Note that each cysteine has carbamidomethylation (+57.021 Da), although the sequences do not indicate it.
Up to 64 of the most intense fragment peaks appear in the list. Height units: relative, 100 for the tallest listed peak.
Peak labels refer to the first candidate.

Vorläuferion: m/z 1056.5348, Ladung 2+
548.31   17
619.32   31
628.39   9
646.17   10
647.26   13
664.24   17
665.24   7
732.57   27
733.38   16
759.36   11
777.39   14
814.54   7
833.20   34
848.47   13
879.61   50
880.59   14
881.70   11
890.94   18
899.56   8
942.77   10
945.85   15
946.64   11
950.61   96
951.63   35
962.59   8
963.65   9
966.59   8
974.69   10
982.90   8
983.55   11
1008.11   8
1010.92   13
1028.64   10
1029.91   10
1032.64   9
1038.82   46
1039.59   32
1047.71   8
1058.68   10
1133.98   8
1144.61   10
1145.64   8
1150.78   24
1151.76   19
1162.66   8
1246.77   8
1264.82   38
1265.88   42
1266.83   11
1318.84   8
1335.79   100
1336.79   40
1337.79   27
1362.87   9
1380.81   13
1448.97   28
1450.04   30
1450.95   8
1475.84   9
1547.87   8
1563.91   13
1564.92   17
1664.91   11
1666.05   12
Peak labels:
ion	m/z
y5	548.31
y6	619.32
b6-H2O	646.17
b6-NH3	647.26
b6	664.24
b6 13C	665.24
y7	732.57
y7 13C	733.38
b7-H2O	759.36
b7	777.39
y16++	833.20
b8	848.47
y8	879.61
y8 13C	880.59
y9	950.61
y9 13C	951.63
b9	962.59
y19++	982.90
y10-NH3	1032.64
parent-H2O++	1047.71
b11-H2O	1144.61
y11	1150.78
y11 13C	1151.76
b11	1162.66
y12-H2O	1246.77
y12	1264.82
y13-NH3	1318.84
y13	1335.79
y13 13C	1336.79
b13	1380.81
y14	1448.97
y14 13C	1450.04
b14-H2O	1475.84
b15-NH3	1547.87
y15	1563.91
b15	1564.92
y16	1664.91
y16 13C	1666.05
Shortlist:
1. FGQDTDIANTVAFLASDKAK | confident
Modified residues: none
Share of listed intensity explained: 69%
Source protein: 3-oxoacyl-[acyl-carrier-protein] reductase FabG (fabG, P0A0H9)
Location: 212-231
Measured neutral mass: 2111.055 Da
Order taken from the database: G2-D4, T10-V11, S16-K20

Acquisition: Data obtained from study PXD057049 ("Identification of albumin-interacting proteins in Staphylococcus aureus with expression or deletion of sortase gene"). Source species: Staphylococcus aureus. Recorded for this sample: genotype: wild type; treatment: albumin bait; extract: albumin pull-down. Cleavage enzyme: trypsin. For these measurements the instrument was LTQ Orbitrap Elite and fragmentation was done by CID. Fragment masses are of low resolution, good to about 0.5 m/z.